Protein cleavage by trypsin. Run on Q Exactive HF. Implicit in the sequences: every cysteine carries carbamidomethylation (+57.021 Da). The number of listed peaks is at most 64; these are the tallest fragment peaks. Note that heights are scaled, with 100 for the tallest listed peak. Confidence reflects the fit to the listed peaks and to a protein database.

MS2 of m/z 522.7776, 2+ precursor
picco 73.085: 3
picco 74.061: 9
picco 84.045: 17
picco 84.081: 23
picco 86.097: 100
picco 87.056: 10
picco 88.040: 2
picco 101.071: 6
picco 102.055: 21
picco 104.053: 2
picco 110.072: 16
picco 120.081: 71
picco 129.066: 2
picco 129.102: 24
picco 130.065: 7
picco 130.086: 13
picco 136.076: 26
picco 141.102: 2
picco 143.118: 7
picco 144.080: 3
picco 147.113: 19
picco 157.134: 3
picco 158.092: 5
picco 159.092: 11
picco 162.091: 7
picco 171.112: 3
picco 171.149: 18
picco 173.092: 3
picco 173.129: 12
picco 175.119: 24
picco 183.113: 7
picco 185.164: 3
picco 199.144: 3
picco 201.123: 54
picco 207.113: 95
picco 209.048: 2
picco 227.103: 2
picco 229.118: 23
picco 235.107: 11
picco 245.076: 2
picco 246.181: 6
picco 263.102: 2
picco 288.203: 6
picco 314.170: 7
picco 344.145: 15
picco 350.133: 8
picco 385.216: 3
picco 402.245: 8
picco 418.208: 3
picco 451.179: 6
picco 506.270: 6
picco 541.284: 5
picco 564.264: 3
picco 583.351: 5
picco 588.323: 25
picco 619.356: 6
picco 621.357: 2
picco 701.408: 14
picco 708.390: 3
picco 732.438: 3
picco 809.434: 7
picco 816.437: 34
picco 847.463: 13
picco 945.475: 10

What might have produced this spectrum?
VEDIWNLR (high)

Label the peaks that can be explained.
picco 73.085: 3 ?
picco 74.061: 9 ?
picco 84.045: 17 E-H2O immonium
picco 84.081: 23 ?
picco 86.097: 100 L/I immonium
picco 87.056: 10 N immonium
picco 88.040: 2 D immonium
picco 101.071: 6 ?
picco 102.055: 21 E immonium
picco 104.053: 2 ?
picco 110.072: 16 ?
picco 120.081: 71 ?
picco 129.066: 2 ?
picco 129.102: 24 ?
picco 130.065: 7 ?
picco 130.086: 13 ?
picco 136.076: 26 ?
picco 141.102: 2 ?
picco 143.118: 7 ?
picco 144.080: 3 ?
picco 147.113: 19 ?
picco 157.134: 3 ?
picco 158.092: 5 y1-NH3
picco 159.092: 11 W immonium
picco 162.091: 7 ?
picco 171.112: 3 ?
picco 171.149: 18 ?
picco 173.092: 3 ?
picco 173.129: 12 ?
picco 175.119: 24 y1
picco 183.113: 7 ?
picco 185.164: 3 ?
picco 199.144: 3 ?
picco 201.123: 54 a2
picco 207.113: 95 ?
picco 209.048: 2 ?
picco 227.103: 2 ?
picco 229.118: 23 b2
picco 235.107: 11 ?
picco 245.076: 2 ?
picco 246.181: 6 ?
picco 263.102: 2 ?
picco 288.203: 6 y2
picco 314.170: 7 ?
picco 344.145: 15 b3
picco 350.133: 8 ?
picco 385.216: 3 y3-NH3
picco 402.245: 8 y3
picco 418.208: 3 ?
picco 451.179: 6 ?
picco 506.270: 6 ?
picco 541.284: 5 ?
picco 564.264: 3 ?
picco 583.351: 5 ?
picco 588.323: 25 y4
picco 619.356: 6 ?
picco 621.357: 2 ?
picco 701.408: 14 y5
picco 708.390: 3 ?
picco 732.438: 3 ?
picco 809.434: 7 ?
picco 816.437: 34 y6
picco 847.463: 13 ?
picco 945.475: 10 y7
Likely interfering peptide: VVDLLAPYR/2 at m/z 523.31, with 199.144 [b2], 314.170 [b3], 506.270 [y4], 619.356 [y5], 732.438 [y6], 847.463 [y7]